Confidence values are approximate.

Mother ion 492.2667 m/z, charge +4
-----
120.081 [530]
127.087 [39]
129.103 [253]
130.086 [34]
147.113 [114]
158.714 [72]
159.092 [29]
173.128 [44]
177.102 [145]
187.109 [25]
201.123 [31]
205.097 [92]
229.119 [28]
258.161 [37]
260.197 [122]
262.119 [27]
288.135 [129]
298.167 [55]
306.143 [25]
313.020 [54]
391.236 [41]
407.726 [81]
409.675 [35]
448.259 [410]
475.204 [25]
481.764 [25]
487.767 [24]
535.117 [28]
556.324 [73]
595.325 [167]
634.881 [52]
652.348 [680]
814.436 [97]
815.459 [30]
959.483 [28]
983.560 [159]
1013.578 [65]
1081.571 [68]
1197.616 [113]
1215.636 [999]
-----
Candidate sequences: {"KQWLKESISDVGFGMLK": "firm"}
PTMs: none
Calculated mass: 1965.0394 Da
Error: -0.9 ppm
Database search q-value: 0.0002
Residues whose order the peaks leave open: K1-L4, K5-I8, S9-D10
Assigned peaks:
147.113,y1
260.197,y2
391.236,y3
448.259,y4
595.325,y5
298.167,y5^2+
652.348,y6
556.324,b4
1013.578,b8
1215.636,b10
129.103,y1-18
130.086,y1-17
120.081,b2-18^2+
1197.616,b10-18
487.767,prec-18^4+
173.128,int SI-28
177.102,int GF-28
201.123,int SI
205.097,int GF
262.119,int GFG
159.092,Imm-W

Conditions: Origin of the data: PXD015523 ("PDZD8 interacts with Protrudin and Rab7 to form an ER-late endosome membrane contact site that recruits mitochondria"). The analysed material came from Homo sapiens. Proteolysis: trypsin. The peptides were measured on Q Exactive Plus. Fragment peaks have been charge-reduced to 1+ wherever their charge could be determined.